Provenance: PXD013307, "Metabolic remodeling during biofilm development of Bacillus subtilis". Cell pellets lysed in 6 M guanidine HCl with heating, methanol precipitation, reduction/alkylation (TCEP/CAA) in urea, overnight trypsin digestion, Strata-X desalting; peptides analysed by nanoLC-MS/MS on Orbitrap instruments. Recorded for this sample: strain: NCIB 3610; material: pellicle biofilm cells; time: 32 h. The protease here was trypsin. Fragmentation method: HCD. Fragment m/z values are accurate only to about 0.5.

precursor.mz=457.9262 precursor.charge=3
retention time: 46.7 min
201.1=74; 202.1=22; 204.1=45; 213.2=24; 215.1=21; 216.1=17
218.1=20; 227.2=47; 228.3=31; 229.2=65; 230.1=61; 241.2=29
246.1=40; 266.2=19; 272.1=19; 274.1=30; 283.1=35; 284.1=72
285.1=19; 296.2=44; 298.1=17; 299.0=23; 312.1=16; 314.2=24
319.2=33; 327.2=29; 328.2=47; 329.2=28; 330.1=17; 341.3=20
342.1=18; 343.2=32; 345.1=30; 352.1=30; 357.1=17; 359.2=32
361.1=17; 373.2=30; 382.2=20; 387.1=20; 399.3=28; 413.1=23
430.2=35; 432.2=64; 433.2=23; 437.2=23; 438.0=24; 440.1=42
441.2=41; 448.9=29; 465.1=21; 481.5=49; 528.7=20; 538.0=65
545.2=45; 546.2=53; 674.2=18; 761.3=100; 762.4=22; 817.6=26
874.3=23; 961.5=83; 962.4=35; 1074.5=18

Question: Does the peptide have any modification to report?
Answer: No, none.

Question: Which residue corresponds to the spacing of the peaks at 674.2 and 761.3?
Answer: With a residue mass of 87.0, serine (S) matches the gap of 87.1.

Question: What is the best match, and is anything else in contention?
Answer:
1. ALILSLSQFDHK (prob. 99%)

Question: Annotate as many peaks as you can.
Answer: y2-H2O (266.2), y2 (284.1), b3 (298.1), y9+++ (359.2), y3-NH3 (382.2), y3 (399.3), y7++ (438.0), y8++ (481.5), y9++ (538.0), b10++ (545.2), y4 (546.2), y5 (674.2), y6 (761.3), y6 13C (762.4), y7 (874.3), y8 (961.5), y8 13C (962.4), y9 (1074.5)